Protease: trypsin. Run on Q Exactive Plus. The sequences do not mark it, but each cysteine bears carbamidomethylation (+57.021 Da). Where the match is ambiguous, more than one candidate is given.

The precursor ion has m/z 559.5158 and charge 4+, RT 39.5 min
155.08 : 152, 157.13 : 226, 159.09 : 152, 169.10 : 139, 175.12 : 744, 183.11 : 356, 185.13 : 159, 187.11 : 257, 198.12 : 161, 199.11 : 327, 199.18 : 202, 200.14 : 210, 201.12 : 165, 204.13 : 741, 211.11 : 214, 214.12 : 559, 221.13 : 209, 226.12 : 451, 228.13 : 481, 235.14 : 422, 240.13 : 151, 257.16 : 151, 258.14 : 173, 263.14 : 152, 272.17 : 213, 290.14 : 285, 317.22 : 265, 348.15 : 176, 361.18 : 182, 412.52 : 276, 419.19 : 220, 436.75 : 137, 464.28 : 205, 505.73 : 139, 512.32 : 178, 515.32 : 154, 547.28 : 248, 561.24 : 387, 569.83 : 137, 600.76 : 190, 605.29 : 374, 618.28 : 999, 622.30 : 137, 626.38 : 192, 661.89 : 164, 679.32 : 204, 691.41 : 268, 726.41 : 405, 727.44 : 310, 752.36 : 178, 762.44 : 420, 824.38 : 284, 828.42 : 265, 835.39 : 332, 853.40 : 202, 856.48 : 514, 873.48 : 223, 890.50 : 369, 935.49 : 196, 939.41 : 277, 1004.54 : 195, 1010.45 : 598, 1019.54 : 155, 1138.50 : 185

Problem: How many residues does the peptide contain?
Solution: The peptide has 18 residues.

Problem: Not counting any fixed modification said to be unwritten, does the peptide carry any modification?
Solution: No, nothing to report.

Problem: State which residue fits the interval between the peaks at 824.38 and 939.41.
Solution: The difference is 115.03, which corresponds to aspartate (D), residue mass 115.03.

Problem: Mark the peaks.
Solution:
* 175.12 = y1 +R
* 290.14 = y2 +D
* 419.19 = y3 +E
* 547.28 = y4 +K
* 824.38 = y6 +NY
* 939.41 = y7 +D
* 1010.45 = y8 +A
* 505.73 = y8^2
* 1138.50 = y9 +Q
* 618.28 = y10^2 +P
* 412.52 = y10^3
* 258.14 = b2 +KE
* 605.29 = b5 +PSY
* 752.36 = b6 +F
* 853.40 = b7 +T
* 561.24 = y9-NH3^2
* 240.13 = b2-H2O
* 169.10 = b3-H2O^2
* 835.39 = b7-H2O
* 348.15 = PSY internal

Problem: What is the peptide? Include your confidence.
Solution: KEPSYFTFPQADNYKEDR, 99%

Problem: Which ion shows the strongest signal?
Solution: m/z 618.28 is due to y10^2, that is, the last 10 residues (PQADNYKEDR), charge 2+.

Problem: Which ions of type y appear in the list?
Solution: y1, y2, y3, y4, y6, y7, y8, y9 and y10.